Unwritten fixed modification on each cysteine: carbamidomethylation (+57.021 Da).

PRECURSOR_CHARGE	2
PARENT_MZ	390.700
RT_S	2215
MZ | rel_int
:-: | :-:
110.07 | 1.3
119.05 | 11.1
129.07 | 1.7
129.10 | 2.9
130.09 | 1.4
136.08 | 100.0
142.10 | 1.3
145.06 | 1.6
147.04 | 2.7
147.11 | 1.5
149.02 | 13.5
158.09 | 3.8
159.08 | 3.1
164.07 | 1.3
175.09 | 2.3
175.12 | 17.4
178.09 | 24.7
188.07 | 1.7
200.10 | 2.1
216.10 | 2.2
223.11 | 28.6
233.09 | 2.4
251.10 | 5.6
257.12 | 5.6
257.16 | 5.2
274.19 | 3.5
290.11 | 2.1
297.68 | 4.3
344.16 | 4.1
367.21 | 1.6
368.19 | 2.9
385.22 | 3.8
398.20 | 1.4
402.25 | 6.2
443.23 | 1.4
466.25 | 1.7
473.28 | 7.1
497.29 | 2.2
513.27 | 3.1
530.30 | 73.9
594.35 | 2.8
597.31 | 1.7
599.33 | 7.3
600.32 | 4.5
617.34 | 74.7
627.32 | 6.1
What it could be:
* YSGAQVR: 90%
PTMs: none | Matched intensity: 79% | Protein match: Elongation factor 1-gamma (EEF1G, P26641) | Protein positions: 24-30 | Taxon: Homo sapiens | Observed mass: 779.385 Da
Identified fragments:
175.12: y1
274.19: y2
402.25: y3
473.28: y4
530.30: y5
617.34: y6
251.10: b2
158.09: y1-NH3
257.16: y2-NH3
385.22: y3-NH3
599.33: y6-H2O
600.32: y6-NH3
233.09: b2-H2O
290.11: b3-H2O
223.11: a2
129.07: internal GA
145.06: internal SG
200.10: internal AQ
216.10: internal SGA
257.12: internal GAQ
344.16: internal SGAQ
136.08: imm(Y)

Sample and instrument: Organism of origin: Homo sapiens. Precursors were fragmented using HCD.